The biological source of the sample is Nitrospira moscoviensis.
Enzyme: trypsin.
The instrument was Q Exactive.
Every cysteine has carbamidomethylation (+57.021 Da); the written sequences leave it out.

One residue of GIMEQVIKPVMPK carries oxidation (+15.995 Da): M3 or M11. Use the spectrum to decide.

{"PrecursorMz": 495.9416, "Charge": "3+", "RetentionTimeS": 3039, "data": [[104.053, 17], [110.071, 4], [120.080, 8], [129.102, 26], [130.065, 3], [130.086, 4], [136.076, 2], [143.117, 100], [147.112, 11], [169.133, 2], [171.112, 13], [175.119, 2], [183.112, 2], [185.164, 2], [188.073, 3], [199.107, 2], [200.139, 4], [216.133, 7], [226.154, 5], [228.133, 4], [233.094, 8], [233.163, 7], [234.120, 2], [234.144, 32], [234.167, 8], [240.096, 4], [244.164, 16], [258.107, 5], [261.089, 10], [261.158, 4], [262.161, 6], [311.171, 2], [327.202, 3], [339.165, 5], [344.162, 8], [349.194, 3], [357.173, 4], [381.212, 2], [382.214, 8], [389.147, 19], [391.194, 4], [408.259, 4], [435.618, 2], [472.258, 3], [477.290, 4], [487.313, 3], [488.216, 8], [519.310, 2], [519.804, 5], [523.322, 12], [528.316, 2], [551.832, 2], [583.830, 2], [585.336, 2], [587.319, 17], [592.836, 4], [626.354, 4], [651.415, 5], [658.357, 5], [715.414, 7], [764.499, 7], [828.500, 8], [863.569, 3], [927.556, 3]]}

The assignment to M11 agrees with y5 at 587.319, y6 at 715.414 and y7 at 828.500, while the assignment to M3 does not. Result: site M11, GIMEQVIKPVM(+15.99)PK.

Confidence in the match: 99%
Annotation:
a2	143.117
y1-H2O	129.102
internal MEQ	389.147
y5	587.319
imm. M	104.053
y2	244.164
b2	171.112
y5-CH4SO	523.322
y1	147.112
internal ME	261.089
y7	828.500
internal ME-CO	233.094
internal PVM(+15.99)	344.162
internal MEQV	488.216
y6	715.414
y7-CH4SO	764.499
internal EQ	258.107
y6-CH4SO	651.415
internal EQV-H2O	339.165
y9-NH3 2+	519.804
y11 2+	658.357
y2-H2O	226.154
internal EQ-H2O	240.096
y10 2+	592.836
internal QV	228.133
internal QV-CO	200.139
y11-CH4SO 2+	626.354
y1-NH3	130.086
internal EQV	357.173
y8-CH4SO	863.569
y4-H2O	472.258
y3-CH4SO	327.202
y10-H2O 2+	583.830
y9 2+	528.316